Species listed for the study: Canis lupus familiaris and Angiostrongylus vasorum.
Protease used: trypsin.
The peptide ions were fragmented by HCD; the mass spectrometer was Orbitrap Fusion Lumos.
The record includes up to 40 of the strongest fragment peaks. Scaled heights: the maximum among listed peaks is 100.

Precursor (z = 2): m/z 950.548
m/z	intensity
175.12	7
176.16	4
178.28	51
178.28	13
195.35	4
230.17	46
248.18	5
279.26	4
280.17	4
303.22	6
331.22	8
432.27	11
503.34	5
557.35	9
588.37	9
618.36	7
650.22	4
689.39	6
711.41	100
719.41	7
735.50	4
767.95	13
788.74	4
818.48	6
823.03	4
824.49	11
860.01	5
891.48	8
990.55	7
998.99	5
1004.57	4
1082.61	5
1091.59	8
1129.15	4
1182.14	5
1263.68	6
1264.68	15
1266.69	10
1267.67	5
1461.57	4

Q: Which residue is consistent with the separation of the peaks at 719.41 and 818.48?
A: For a gap of 99.07, the match is valine (V), with residue mass 99.07.

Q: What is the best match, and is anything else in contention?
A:
1. (tmt)-TTVSTVK(tmt)MDILAY - high, 99%

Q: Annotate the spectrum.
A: y7 at 1082.61; b1 at 331.22; b2 at 432.27; b4 at 618.36; b5 at 719.41; b6 at 818.48; b7^2 at 588.37; b9^2 at 711.41; b10^2 at 767.95; b11^2 at 824.49; b12^2 at 860.01; a1 at 303.22; a3 at 503.34; intact tag at 230.17

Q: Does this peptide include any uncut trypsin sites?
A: The enzyme failed to cut after K7, giving a count of 1.